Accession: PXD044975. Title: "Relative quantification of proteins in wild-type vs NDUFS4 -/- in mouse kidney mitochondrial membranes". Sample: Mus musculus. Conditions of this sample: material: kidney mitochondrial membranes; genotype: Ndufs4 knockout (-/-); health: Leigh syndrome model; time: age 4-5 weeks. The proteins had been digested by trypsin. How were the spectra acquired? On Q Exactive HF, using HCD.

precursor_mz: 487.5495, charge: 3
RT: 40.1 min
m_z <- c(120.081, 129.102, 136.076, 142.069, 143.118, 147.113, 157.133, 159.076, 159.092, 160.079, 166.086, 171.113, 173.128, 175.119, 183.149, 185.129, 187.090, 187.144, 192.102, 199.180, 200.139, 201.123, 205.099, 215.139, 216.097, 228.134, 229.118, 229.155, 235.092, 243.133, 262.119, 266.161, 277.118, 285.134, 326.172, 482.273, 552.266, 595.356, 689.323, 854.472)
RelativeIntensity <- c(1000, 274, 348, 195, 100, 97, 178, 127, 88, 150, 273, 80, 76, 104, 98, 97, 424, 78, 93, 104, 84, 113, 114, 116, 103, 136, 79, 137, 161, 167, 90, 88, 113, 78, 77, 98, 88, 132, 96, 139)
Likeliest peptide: MMTGGFFHKEEF, probability 80%
Precursor neutral mass: 1459.627 Da
Peaks accounted for:
120.081,imm. F
166.086,y1
216.097,internal TGG
235.092,a2
262.119,internal GGF
277.118,y2-H2O
552.266,y4
689.323,y5